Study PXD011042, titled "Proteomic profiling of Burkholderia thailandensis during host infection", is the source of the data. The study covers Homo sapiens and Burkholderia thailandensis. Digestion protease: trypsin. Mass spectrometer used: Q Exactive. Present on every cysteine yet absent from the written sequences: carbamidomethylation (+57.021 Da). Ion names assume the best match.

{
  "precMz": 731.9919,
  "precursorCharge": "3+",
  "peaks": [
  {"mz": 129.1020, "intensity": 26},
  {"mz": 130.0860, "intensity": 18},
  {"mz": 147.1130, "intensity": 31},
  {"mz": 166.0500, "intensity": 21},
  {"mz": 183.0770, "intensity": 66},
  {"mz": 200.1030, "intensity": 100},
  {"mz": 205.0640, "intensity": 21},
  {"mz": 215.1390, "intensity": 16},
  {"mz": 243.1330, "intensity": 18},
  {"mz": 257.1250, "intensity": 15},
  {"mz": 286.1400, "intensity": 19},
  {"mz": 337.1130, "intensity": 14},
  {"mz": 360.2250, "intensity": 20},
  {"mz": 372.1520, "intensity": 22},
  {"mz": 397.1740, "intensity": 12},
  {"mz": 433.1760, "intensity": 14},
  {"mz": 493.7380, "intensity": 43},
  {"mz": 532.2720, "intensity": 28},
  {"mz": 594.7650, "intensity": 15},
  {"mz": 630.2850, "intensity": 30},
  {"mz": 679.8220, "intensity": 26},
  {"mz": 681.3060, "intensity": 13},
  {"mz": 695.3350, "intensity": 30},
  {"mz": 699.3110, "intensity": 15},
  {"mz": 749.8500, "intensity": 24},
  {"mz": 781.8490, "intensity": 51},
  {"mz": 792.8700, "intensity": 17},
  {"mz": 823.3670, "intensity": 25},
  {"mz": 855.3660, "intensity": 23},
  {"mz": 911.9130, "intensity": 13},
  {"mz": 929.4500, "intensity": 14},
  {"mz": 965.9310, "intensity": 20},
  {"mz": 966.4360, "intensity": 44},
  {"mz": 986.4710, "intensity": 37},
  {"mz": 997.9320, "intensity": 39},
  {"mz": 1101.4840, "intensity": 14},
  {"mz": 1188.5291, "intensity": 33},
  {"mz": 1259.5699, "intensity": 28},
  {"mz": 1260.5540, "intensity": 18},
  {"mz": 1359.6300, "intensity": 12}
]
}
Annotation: {"147.1130": "y1 +K", "360.2250": "y3 +NV", "532.2720": "y5 +GD", "695.3350": "y6 +Y", "929.4500": "y8 +PH", "986.4710": "y9 +G", "493.7380": "y9 2+", "1188.5291": "y11 +SD", "594.7650": "y11 2+", "1259.5699": "y12 +A", "630.2850": "y12 2+", "679.8220": "y13 2+ +V", "781.8490": "y15 2+ +GM[+15.9949]", "855.3660": "y16 2+ +M[+15.9949]", "911.9130": "y17 2+ +L", "997.9320": "y19 2+ +GD", "200.1030": "b2 +AQ", "257.1250": "b3 +G", "372.1520": "b4 +D", "129.1020": "y1-H2O", "130.0860": "y1-NH3", "749.8500": "y15-CH4SO 2+", "823.3670": "y16-CH4SO 2+", "965.9310": "y19-CH4SO 2+", "183.0770": "b2-NH3", "205.0640": "int. M[+15.9949]G", "286.1400": "int. GDL", "433.1760": "int. GDLM[+15.9949]", "966.4360": "y19-CH4SO 2+ 13C"}
Proposed peptide: AQGDLM[+15.9949]GM[+15.9949]VASDGPHYGDNVK
Conf.: 0.99
Also possible: none found
PTMs: oxidation on M6 and oxidation on M8; Elemental formula: C90H140N26O34S2; Calculated mass: 2192.9467 Da; Explained intensity: 84%; Bonds covered: 14 of 20; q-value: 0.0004; Precursor neutral mass: 2192.954 Da